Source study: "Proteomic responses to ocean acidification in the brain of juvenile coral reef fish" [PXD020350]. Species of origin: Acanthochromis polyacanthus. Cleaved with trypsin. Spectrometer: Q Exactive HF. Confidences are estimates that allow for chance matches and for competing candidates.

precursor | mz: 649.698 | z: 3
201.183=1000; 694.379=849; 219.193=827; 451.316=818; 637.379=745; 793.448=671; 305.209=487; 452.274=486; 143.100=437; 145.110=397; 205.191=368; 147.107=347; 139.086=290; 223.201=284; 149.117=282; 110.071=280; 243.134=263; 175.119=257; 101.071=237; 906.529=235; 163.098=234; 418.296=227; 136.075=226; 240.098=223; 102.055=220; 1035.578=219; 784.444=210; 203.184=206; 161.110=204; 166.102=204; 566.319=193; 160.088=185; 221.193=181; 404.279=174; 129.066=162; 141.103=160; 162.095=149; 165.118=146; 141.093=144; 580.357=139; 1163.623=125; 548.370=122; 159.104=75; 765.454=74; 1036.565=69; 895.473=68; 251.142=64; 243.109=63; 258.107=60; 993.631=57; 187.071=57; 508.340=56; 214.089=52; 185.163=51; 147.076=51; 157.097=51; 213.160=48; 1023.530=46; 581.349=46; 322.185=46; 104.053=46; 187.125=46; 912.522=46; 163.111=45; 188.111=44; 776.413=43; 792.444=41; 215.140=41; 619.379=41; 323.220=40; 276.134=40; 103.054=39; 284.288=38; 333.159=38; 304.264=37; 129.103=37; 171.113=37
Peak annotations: 451.316 y1 +K(itraq8), 580.357 y2 +E, 637.379 y3 +G, 784.444 y4 +F, 452.274 b1 +(itraq8)-F, 566.319 b2 +N, 694.379 b3 +Q, 793.448 b4 +V, 906.529 b5 +L, 1035.578 b6 +E, 1163.623 b7 +Q, 895.473 y5-NH3, 1023.530 y6-H2O, 776.413 b4-NH3, 765.454 a4, 101.071 imm. Q, 102.055 imm. E, 305.209 tag ion
First choice: (itraq8)-FNQVLEQFGEK(itraq8) - secure, 99%
Modified residues: an iTRAQ 8-plex tag on the N-terminus and an iTRAQ 8-plex tag on K11 | Formula: C75[13C]14H139N21[15N]2O25 | Monoisotopic mass: 1946.0723 Da | Share of listed intensity explained: 38% | Bond coverage: 10 of 10 | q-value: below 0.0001